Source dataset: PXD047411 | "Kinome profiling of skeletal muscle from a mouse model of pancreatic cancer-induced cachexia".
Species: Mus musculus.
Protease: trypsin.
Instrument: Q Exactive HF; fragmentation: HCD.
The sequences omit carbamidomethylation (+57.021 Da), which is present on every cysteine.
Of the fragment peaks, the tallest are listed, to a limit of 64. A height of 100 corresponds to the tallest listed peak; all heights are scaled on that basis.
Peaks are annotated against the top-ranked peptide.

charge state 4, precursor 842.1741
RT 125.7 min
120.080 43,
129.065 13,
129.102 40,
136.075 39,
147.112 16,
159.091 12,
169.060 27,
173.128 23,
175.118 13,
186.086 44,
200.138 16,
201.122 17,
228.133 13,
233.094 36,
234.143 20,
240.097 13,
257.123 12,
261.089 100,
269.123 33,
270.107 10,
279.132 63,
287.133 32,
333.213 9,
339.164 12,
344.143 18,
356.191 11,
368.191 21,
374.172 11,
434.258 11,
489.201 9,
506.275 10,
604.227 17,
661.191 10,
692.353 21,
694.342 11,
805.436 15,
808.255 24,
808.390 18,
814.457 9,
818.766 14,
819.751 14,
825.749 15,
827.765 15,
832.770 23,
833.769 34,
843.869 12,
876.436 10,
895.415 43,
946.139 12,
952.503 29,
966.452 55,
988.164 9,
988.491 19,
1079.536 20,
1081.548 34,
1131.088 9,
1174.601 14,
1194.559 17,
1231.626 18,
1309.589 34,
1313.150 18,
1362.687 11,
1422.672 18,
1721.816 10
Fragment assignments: imm. F = 120.08; imm. Y = 136.08; imm. W = 159.09; b2-NH3 = 169.06; y1 = 175.12; b2 = 186.09; internal-VGA = 228.13; b3-H2O = 269.12; b3-NH3 = 270.11; b3 = 287.13; internal-VQQ = 356.19; b4-H2O = 368.19; y4 = 506.28; y5 = 692.35; y6 = 805.44; y7 = 952.50; y18^2 = 1081.55; y19^2 = 1131.09; y20^2 = 1174.60; y21^2 = 1231.63; y22^2 = 1313.15; y23^2 = 1362.69; y13 = 1721.82
Top candidate: GQTVQQVYNSVGALAKSMYEKMFLWMVTR
P(correct): 99%
Other contenders: nothing close
PTMs: none | Calculated monoisotopic mass: 3364.6770 Da | Intensity explained: 35% | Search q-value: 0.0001 | Neutral mass: 3364.667 Da | Order not fixed by the main ion series: G1-Q2, V4-Q6, G12-K16, S17-M22, M26-T28
Likely co-fragmented peptide: MEIDDLASNMETVSK (2+, m/z 841.88): y1 = 147.11; y2 = 234.14; b2 = 261.09; y3 = 333.21; b3 = 374.17; y4 = 434.26; b4 = 489.20; b5 = 604.23; y6 = 694.34; y7 = 808.39; y8 = 895.42; y9 = 966.45; y10 = 1079.54; y11 = 1194.56; y12 = 1309.59; y13 = 1422.67